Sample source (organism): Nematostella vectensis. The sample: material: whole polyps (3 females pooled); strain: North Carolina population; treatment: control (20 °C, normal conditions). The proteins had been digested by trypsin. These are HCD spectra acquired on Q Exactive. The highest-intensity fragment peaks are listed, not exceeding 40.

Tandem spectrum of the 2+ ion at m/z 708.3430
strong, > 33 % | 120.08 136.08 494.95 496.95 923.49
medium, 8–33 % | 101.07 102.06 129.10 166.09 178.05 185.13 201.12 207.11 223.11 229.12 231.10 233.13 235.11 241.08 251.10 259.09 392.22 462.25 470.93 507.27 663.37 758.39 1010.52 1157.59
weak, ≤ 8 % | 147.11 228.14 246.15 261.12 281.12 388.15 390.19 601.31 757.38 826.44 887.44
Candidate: EEFSPYGTISSAK (confidence 99%)
Modifications: none; Precursor error: +6.9 ppm; Bonds covered: 6 of 12; Source protein: Polyadenylate-binding protein (NEMVEDRAFT_v1g230864, A7SSV8); Observed mass: 1414.671 Da; Stretches of unproven order: P5-Y6, G7-I9, S10-A12
Peak identities: 102.06 -> a1 | 120.08 -> F immonium | 129.10 -> y1-H2O | 136.08 -> Y immonium | 147.11 -> y1 | 201.12 -> y2-NH3 | 207.11 -> int FS-CO | 231.10 -> a2 | 233.13 -> int PY-CO | 235.11 -> int FS | 241.08 -> b2-H2O | 259.09 -> b2 | 261.12 -> int PY | 388.15 -> b3-H2O | 392.22 -> y4 | 462.25 -> y9(2+) | 663.37 -> y7 | 923.49 -> y9 | 1010.52 -> y10 | 1157.59 -> y11